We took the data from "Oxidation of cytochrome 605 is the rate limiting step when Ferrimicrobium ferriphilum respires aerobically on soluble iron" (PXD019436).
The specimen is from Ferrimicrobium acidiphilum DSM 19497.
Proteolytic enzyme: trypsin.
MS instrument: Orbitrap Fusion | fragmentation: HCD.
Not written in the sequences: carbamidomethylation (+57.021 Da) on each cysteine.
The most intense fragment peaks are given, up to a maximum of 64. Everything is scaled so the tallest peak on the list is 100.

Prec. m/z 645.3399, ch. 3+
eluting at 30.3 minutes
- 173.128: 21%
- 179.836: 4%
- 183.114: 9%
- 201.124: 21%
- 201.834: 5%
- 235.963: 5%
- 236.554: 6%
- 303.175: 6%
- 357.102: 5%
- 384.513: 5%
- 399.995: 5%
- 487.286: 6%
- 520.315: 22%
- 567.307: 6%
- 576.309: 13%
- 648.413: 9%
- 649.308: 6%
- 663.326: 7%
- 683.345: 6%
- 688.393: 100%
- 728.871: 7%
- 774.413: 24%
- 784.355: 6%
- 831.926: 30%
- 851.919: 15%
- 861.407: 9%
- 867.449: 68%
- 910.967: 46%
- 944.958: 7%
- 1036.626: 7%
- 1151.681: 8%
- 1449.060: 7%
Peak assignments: 173.128 = a2; 183.114 = b2-H2O; 201.124 = b2; 520.315 = y4; 648.413 = y5; 688.393 = y11(2+); 774.413 = y13(2+); 784.355 = b8; 831.926 = y14(2+); 867.449 = y15(2+); 910.967 = y16(2+); 1036.626 = y8
Peptide call: LSADGDPQNFQIKPYLK
Reliability: 0.99
Other candidates: nothing close
PTMs: none | Molecular formula: C88H136N22O27 | Monoisotopic mass: 1932.9945 Da | Error: +1.7 ppm | Explained intensity: 73% | Cleavages seen: 9 of 16 | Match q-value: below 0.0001 | From protein: Iron-sulfur cluster carrier protein (FEAC_12760, A0A0D8FV14) | Location: 172-188 | Species: Ferrimicrobium acidiphilum | Measured neutral mass: 1932.998 Da | Order taken from the database: G5-D6, P7-Q8, F10-I12, P14-K17